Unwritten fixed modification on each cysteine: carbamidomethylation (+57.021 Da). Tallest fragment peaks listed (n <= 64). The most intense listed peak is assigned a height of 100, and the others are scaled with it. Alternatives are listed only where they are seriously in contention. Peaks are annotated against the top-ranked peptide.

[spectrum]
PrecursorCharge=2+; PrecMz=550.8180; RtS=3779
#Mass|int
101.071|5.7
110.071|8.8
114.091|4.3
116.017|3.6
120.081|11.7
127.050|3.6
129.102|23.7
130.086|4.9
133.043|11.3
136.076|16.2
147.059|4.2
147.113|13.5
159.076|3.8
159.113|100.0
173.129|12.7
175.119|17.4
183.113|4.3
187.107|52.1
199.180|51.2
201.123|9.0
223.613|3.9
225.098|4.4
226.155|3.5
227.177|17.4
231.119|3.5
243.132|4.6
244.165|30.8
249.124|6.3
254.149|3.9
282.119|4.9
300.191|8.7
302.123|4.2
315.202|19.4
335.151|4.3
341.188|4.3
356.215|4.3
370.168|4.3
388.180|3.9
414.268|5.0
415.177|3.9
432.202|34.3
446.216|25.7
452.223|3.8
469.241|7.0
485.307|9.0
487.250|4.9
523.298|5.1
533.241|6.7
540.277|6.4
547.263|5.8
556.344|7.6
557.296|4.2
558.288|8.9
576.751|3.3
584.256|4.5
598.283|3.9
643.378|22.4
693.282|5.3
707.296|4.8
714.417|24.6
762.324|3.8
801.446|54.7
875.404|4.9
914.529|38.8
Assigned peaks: 129.102 y1-H2O, 130.086 y1-NH3, 147.113 y1, 159.076 int SA, 159.113 a2, 173.129 int LS-CO, 183.113 int LS-H2O, 187.107 b2, 201.123 int LS, 226.155 y2-H2O, 244.165 y2, 300.191 b3, 315.202 y3, 414.268 y4, 485.307 y5, 556.344 y6, 643.378 y7, 714.417 y8, 801.446 y9, 914.529 y10
Putative IDs: {"SVLSASAAVAPK": "confident, 99%"}
Calculated mass: 1099.6237 Da; Share of listed intensity explained: 55%; Backbone bonds with an ion: 10 of 11; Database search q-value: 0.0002; Source protein: Cytochrome P450, family 4, subfamily f, polypeptide 40 (Cyp4f40, G3UW81); Residues: 109-120; Organism: Mus musculus; Precursor neutral mass: 1099.621 Da; Order not fixed by the main ion series: S1-V2

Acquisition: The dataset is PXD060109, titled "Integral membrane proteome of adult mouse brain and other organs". organism=Mus musculus. The sample: genotype: wild type; material: intestine; extract: integral membrane fraction (carbonate-extracted); time: adult. Proteins were digested with trypsin.